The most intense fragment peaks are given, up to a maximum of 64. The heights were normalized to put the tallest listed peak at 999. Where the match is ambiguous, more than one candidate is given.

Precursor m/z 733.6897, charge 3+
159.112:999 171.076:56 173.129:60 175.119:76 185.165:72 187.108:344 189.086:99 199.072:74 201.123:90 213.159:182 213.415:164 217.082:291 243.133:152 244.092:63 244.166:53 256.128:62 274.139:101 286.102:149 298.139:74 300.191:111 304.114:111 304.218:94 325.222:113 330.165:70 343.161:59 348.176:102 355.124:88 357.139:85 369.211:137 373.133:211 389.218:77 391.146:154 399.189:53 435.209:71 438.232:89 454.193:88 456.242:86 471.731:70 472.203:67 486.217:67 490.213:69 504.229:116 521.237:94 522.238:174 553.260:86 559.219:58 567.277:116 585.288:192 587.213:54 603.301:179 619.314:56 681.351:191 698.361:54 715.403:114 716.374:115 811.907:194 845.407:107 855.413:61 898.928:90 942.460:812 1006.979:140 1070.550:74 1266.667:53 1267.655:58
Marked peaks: a2 = 159.112 | y10 = 942.460 | b2 = 187.108 | internal SE = 217.082 | y17 2+ = 811.907 | internal SESS = 391.146 | internal SES-H2O = 286.102 | y21 2+ = 1006.979 | internal PVK = 325.222 | internal SES = 304.114 | y9 = 845.407 | b3 = 274.139 | internal ST = 189.086 | y19 2+ = 898.928 | internal PGDSP = 454.193 | internal PGDSPV = 553.260 | internal SPGD = 357.139 | y1 = 175.119 | y11 = 1070.550 | internal SE-H2O = 199.072 | y10 2+ = 471.731 | b5 = 490.213 | b5-H2O = 472.203 | b3-H2O = 256.128 | y18 2+ = 855.413 | internal ST-H2O = 171.076 | y7 = 619.314 | y13 = 1266.667
Assignment: SVSESSPGDSPVKPPEGSTGAAR [99%]
Mods: none
Explained intensity: 56%
Backbone bonds with an ion: 11 of 22
Measured neutral mass: 2198.047 Da

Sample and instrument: The study covers Callithrix jacchus and Mus musculus. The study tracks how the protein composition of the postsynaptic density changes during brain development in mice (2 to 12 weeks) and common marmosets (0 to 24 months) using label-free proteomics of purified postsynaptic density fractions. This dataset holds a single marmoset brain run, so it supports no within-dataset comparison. Recorded for this sample: health: normal; time: adult; extract: postsynaptic density fraction. For digestion, trypsin was used. How were the spectra acquired? On Q Exactive HF-X, using HCD.